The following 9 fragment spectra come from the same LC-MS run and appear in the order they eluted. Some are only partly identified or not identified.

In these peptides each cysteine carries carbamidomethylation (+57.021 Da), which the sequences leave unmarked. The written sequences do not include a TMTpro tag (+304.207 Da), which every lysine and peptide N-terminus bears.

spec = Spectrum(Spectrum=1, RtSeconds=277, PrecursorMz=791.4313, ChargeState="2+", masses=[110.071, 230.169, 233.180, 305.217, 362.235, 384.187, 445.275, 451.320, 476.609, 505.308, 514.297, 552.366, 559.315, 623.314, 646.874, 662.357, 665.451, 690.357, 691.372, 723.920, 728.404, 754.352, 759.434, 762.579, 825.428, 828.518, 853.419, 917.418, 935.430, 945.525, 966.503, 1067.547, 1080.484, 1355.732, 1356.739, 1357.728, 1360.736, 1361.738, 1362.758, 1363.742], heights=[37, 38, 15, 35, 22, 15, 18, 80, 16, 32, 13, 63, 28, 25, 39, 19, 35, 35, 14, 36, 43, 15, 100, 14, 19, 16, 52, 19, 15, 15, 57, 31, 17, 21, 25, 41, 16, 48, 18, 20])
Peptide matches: {"GM[+15.9949]NMYLTK": 0.98}
Matched intensity: 49%
Bond coverage: 6 of 7
Precursor neutral mass: 1580.848 Da
Order not fixed by the main ion series: M2-N3
Assignments: 362.235 b1, 445.275 b2-CH4SO, 451.320 y1, 552.366 y2, 559.315 b3-CH4SO, 623.314 b3, 665.451 y3, 690.357 b4-CH4SO, 754.352 b4, 759.434 precursor-CH4SO 2+, 828.518 y4, 853.419 b5-CH4SO, 917.418 b5, 966.503 b6-CH4SO, 1067.547 b7-CH4SO

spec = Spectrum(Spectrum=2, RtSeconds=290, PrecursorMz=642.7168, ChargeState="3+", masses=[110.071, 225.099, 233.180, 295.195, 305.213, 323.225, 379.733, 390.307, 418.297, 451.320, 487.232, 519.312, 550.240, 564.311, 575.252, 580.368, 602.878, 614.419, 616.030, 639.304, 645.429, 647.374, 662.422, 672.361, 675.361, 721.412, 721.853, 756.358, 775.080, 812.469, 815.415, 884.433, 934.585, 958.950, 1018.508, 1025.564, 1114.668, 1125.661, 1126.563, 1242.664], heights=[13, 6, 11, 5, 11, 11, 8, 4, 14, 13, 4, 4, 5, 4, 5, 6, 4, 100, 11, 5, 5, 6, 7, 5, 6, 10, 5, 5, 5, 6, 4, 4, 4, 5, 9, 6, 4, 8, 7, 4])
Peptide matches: {"DVGAQILLHSHK": 0.90}
Matched intensity: 16%
Bond coverage: 4 of 11
Protein: Cytosolic non-specific dipeptidase (CNDP2, Q96KP4)
Precursor neutral mass: 1925.129 Da
Order not fixed by the main ion series: D1-V2, G3-A4, Q5-L8, H9-H11
Assignments: 110.071 immonium H, 305.213 tag ion, 451.320 y1, 519.312 b2, 647.374 b4, 812.469 y4, 1114.668 b8

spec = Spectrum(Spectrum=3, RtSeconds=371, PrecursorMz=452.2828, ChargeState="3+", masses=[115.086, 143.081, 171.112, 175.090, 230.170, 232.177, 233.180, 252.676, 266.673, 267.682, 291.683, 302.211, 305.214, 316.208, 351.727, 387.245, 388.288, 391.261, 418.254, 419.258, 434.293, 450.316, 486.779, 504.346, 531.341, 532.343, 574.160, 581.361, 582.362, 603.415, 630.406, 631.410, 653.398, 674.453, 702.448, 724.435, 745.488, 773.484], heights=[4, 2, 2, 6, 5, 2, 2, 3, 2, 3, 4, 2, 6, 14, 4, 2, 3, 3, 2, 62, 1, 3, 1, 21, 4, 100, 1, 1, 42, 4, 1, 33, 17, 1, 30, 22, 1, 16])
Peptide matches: {"NIVAAMK": 0.99}
Matched intensity: 86%
Bond coverage: 5 of 6
Protein: Flavin reductase (NADPH) (BLVRB, P30043)
Precursor neutral mass: 1353.827 Da
Order not fixed by the main ion series: M6-K7
Assignments: 115.086 internal-AA-CO, 143.081 internal-AA, 171.112 internal-VA, 291.683 y2 2+, 305.214 tag ion, 391.261 a1, 419.258 b1, 434.293 y1-NH3, 504.346 a2, 532.343 b2, 582.362 y2, 603.415 a3, 631.410 b3, 653.398 y3, 674.453 a4, 702.448 b4, 724.435 y4, 745.488 a5, 773.484 b5

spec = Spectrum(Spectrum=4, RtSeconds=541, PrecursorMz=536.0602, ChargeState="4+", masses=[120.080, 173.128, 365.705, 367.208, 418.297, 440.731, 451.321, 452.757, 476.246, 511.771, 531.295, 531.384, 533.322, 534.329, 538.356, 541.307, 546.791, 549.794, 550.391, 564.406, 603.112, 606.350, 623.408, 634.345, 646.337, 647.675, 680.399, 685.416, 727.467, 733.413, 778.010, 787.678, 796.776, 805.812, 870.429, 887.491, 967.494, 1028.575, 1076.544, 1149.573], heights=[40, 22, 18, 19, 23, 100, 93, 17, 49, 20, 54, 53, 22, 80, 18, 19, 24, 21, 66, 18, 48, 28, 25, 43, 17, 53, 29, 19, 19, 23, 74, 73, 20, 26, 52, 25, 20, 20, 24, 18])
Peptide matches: {"SQNVM[+15.9949]AAASIANIVK": 0.90}
Matched intensity: 21%
Bond coverage: 4 of 14
Protein: T-complex protein 1 subunit alpha (TCP1, P17987)
Precursor neutral mass: 2140.212 Da
Order not fixed by the main ion series: S1-N3, M5-I13
Assignments: 451.321 y1, 550.391 y2, 606.350 a3, 634.345 b3, 733.413 b4, 887.491 b6-CH4SO, 1076.544 b8-NH3

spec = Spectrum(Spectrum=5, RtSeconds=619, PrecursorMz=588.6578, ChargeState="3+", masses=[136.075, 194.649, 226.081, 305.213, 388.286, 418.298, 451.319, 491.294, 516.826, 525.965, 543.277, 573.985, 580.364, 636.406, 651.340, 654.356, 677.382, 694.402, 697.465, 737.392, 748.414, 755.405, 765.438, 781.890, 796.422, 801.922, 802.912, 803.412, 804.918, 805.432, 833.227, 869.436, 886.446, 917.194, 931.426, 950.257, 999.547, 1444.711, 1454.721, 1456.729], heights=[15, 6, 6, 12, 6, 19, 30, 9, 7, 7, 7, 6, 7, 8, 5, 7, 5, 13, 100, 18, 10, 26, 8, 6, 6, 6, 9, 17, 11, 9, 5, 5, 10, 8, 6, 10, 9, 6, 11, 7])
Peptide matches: {"WYTMLANEK": 0.99}
Matched intensity: 36%
Bond coverage: 8 of 8
Protein: SPRY domain-containing protein 4 (SPRYD4, Q8WW59)
Precursor neutral mass: 1762.952 Da
Order not fixed by the main ion series: none
Assignments: 136.075 immonium Y, 305.213 tag ion, 451.319 y1, 491.294 b1, 580.364 y2, 654.356 b2, 677.382 y3-NH3, 694.402 y3, 737.392 b3-H2O, 748.414 y4-NH3, 755.405 b3, 765.438 y4, 886.446 b4

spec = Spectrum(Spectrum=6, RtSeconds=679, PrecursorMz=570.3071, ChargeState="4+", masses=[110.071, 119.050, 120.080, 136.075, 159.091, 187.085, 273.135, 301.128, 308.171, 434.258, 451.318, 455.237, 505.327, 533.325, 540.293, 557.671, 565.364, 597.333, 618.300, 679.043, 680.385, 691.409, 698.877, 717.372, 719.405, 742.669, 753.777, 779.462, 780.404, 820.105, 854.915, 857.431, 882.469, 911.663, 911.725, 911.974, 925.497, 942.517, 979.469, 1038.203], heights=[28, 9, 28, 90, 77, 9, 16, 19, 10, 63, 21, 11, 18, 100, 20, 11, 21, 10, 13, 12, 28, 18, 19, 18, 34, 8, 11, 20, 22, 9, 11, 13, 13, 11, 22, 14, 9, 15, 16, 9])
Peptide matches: {"EVWYFGLHYVDNK": 0.99}
Matched intensity: 79%
Bond coverage: 10 of 12
Protein: Ezrin (EZR, P15311)
Precursor neutral mass: 2277.199 Da
Order not fixed by the main ion series: F5-L7
Assignments: 110.071 immonium H, 120.080 immonium F, 136.075 immonium Y, 159.091 immonium W, 273.135 internal-HY-CO, 301.128 internal-HY, 308.171 internal-GLH, 434.258 b1, 451.318 y1, 455.237 internal-FGLH, 505.327 a2, 533.325 b2, 540.293 y6 2+, 565.364 y2, 680.385 y3, 691.409 a3, 698.877 y9 2+, 719.405 b3, 779.462 y4, 780.404 y10 2+, 857.431 b11 2+, 882.469 b4, 925.497 y5-NH3, 942.517 y5

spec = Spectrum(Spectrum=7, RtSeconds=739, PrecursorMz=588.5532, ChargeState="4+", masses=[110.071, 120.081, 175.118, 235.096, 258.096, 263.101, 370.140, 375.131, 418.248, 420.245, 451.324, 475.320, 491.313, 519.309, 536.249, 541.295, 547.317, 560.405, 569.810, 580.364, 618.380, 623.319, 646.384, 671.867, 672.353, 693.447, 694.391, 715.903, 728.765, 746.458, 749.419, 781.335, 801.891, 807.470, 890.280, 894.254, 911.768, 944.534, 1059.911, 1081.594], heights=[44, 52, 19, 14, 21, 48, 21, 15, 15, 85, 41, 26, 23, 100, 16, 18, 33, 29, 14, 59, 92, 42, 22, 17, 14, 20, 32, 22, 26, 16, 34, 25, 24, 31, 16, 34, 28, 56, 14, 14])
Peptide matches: {"DVVMMENFHHIFATLSR": 0.99}
Matched intensity: 54%
Bond coverage: 11 of 16
Protein: Exocyst complex component 1 (EXOC1, Q9NV70)
Precursor neutral mass: 2350.184 Da
Order not fixed by the main ion series: M5-E6, N7-F8, A13-S16
Assignments: 110.071 immonium H, 120.081 immonium F, 175.118 y1, 375.131 internal-MEN, 420.245 b1, 491.313 a2, 519.309 b2, 541.295 y9 2+, 547.317 y5, 618.380 b3, 671.867 y11 2+, 694.391 y6, 749.419 b4, 801.891 y13 2+, 807.470 y7, 944.534 y8, 1081.594 y9

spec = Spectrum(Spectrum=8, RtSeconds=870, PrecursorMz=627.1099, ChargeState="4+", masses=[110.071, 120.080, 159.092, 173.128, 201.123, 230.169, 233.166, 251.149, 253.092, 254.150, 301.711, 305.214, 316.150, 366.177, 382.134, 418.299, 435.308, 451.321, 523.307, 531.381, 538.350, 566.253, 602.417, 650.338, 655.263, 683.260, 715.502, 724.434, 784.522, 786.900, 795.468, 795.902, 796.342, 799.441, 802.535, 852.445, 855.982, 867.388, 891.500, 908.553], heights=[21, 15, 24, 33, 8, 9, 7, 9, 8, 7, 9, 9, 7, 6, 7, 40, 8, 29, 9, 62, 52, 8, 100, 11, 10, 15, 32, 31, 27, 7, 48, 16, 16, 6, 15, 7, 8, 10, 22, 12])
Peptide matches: {"LIALSIDSVEDHLAWSK": 0.99}
Matched intensity: 84%
Bond coverage: 12 of 16
Protein: Peroxiredoxin-6 (PRDX6, P30041)
Precursor neutral mass: 2504.410 Da
Order not fixed by the main ion series: D7-D11
Assignments: 110.071 immonium H, 159.092 immonium W, 173.128 internal-LS-CO, 201.123 internal-LS, 251.149 internal-HL, 253.092 internal-DH, 305.214 tag ion, 316.150 internal-SID, 366.177 internal-DHL, 382.134 internal-EDH, 418.299 b1, 451.321 y1, 523.307 y6 2+, 531.381 b2, 538.350 y2, 602.417 b3, 715.502 b4, 724.434 y3, 784.522 b5-H2O, 786.900 y11-H2O 2+, 795.468 y4, 795.902 y11 2+, 799.441 b12 2+, 802.535 b5, 852.445 y12 2+, 855.982 b13 2+, 891.500 b14 2+, 908.553 y5

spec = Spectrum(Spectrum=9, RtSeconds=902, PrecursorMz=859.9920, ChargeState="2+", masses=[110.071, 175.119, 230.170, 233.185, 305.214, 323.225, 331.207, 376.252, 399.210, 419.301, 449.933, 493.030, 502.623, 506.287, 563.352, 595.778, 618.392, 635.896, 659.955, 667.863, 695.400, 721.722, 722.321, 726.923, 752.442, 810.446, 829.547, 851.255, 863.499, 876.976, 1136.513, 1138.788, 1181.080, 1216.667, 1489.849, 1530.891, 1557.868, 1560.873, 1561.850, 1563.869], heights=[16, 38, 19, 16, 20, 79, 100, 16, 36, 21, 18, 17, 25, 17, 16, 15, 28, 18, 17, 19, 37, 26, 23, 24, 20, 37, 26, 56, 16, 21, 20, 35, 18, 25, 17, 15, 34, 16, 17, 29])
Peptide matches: {"LGLLGALMAEDGVR": 0.60, "LSSRHTMARLSR": 0.15}
Precursor neutral mass: 1717.969 Da
Assignments (top candidate): 175.119 y1, 305.214 tag ion, 331.207 y3, 829.547 b6

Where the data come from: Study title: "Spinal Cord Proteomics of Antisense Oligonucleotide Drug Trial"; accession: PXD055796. Taxon: Homo sapiens. Sample conditions: run type: fraction series; material: spinal cord tissue; extract: high-pH reversed-phase peptide fraction; fraction: 23. enzyme=trypsin. Spectra were recorded on Orbitrap Astral using HCD fragmentation.